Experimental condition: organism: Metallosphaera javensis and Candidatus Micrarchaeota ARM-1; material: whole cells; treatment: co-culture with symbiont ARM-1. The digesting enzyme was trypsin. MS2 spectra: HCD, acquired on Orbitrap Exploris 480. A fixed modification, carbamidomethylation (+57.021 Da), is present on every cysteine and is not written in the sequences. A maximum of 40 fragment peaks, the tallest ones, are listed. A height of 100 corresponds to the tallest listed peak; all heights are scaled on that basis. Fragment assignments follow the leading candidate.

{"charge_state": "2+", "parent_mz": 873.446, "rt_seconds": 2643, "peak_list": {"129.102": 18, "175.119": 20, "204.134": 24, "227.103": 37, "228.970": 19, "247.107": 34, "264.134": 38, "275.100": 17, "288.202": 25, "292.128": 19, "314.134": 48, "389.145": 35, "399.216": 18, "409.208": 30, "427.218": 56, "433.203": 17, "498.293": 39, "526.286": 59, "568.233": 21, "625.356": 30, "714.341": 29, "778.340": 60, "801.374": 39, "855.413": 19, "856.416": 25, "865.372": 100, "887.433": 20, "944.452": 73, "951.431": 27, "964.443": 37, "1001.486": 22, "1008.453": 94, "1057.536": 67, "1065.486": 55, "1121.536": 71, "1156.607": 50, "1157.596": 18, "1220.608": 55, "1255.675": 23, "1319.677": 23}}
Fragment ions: 175.119 -> y1; 951.431 -> y11; 1008.453 -> y12; 1121.536 -> y13; 1220.608 -> y14; 1319.677 -> y15; 227.103 -> b2; 314.134 -> b3; 427.218 -> b4; 526.286 -> b5; 625.356 -> b6; 887.433 -> y11-CH4SO; 944.452 -> y12-CH4SO; 1057.536 -> y13-CH4SO; 1156.607 -> y14-CH4SO; 1255.675 -> y15-CH4SO; 409.208 -> b4-H2O; 498.293 -> a5
Best candidate: PESLVVLGGGAAGM[Oxidation]SAASR (confidence 90%)
PTMs: oxidation on M14 | Explained intensity: 54% | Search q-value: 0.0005 | Neutral mass: 1744.877 Da | Residues whose order the peaks leave open: P1-E2, G9-S18